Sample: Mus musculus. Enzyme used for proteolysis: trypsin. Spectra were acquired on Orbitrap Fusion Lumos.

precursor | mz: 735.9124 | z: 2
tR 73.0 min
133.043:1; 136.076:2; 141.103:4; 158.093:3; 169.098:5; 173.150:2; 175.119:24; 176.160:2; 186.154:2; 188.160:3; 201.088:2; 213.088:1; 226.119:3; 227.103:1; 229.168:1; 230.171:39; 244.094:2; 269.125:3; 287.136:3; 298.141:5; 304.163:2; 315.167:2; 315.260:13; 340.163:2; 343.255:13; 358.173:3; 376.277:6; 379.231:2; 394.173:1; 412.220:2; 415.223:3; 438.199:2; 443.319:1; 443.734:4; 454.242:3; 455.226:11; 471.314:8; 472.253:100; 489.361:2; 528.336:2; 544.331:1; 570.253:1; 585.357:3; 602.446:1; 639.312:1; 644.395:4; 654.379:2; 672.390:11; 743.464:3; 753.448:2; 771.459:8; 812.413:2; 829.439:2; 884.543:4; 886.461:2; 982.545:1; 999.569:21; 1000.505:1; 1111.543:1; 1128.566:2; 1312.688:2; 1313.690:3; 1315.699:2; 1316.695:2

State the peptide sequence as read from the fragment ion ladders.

For the precursor at m/z 735.9124 in charge state 2+, the neutral mass is 1469.810 Da.

y series, read from the C-terminus, starting from water plus a proton (19.018):
y1 175.119: +156.101 = R
y2 304.163: +129.044 = E
y4 472.253: +168.090 = a gap that fits A + P (order open)
y? 886.461: +414.208 = an unassigned stretch
y? 1000.505: +114.044 = a mass that would fit N, or G + G
y? 1128.566: +128.061 = Q
Last y ion to MH+: 342.25 = L/I with the terminal +229.16

The b-ion series, read from the N-terminus, with a start of 1.007 (one proton):
b1 343.255: +342.248 = L/I with the terminal +229.16
b2 471.314: +128.059 = Q
b3 528.336: +57.022 = G
b4 585.357: +57.021 = G
b5 672.390: +87.033 = S
b6 771.459: +99.069 = V
b7 884.543: +113.084 = L/I
b8 999.569: +115.026 = D

Sequence with mass gaps: [TMT6plex]-LQGGSVLD[168.090 Da]ER. Mass does not tell L from I, so L stands for either.

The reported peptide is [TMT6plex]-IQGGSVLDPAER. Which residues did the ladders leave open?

PA accounts for the 168.090 gap (calc. 168.090).
The peptide's calculated mass is 1469.804 Da.

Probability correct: 0.99
Fragment ions: 141.103 = int PA-CO; 158.093 = y1-NH3; 169.098 = int PA; 175.119 = y1; 201.088 = int AE; 213.088 = int DP; 230.171 = intact tag; 287.136 = y2-NH3; 298.141 = int PAE; 304.163 = y2; 315.260 = a1; 343.255 = b1; 358.173 = y3-NH3; 415.223 = int SVLD; 443.319 = a2; 443.734 = y8^2+; 454.242 = y4-H2O; 455.226 = y4-NH3; 471.314 = b2; 472.253 = y4; 528.336 = b3; 570.253 = y5-NH3; 585.357 = b4; 644.395 = a5; 654.379 = b5-H2O; 672.390 = b5; 743.464 = a6; 753.448 = b6-H2O; 771.459 = b6; 884.543 = b7; 886.461 = y8; 982.545 = b8-NH3; 999.569 = b8; 1000.505 = y10; 1111.543 = y11-NH3; 1128.566 = y11